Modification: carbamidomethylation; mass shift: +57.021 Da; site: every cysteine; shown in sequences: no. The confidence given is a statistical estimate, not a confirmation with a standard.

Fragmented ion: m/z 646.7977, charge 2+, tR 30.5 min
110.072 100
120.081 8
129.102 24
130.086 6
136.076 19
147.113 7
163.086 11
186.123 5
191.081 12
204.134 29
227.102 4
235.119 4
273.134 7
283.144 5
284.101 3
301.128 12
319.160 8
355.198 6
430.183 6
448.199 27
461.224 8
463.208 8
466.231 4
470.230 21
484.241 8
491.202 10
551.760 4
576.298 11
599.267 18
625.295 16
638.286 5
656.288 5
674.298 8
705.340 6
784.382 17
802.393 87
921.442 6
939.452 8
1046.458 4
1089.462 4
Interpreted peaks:
147.113	y_1 +K
204.134	y_2 +G
319.160	y_3 +D
448.199	y_4 +E
576.298	y_5 +K
705.340	y_6 +E
802.393	y_7 +P
939.452	y_8 +H
470.230	y_8++
551.760	y_9++ +Y
191.081	b_1 +(+43.01)-F
491.202	b_3 +YH
1089.462	b_8
129.102	y_1-H2O
130.086	y_1-NH3
186.123	y_2-H2O
784.382	y_7-H2O
921.442	y_8-H2O
461.224	y_8-H2O++
163.086	a_1
463.208	a_3
638.286	parent-NH3++
227.102	internal PE
235.119	internal HP
273.134	internal YH-CO
301.128	internal YH
355.198	internal PEK
484.241	internal PEKE
599.267	internal PEKED
656.288	internal PEKEDG
110.072	imm H
120.081	imm F
136.076	imm Y
Candidate peptides: {"(+43.01)-FYHPEKEDGK": "strong, 90%"}
Theoretical neutral mass: 1291.5833 Da | Mass error: -1.9 ppm | Matched intensity: 92% | Protein: Complement C3 (C3, P01024) | Position in protein: 1492-1501 | Measured neutral mass: 1291.581 Da | Residues the ladder does not order: none

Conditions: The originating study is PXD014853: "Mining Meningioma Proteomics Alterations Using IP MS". The biological source of the sample is Homo sapiens. Sample details: material: brain tumor tissue lysate; treatment: immunoprecipitation with anti-ANXA2 antibody; extract: ANXA2 immunoprecipitate, SDS-PAGE separated. The digesting enzyme was trypsin. Fragment spectra were generated by HCD and measured on Q Exactive.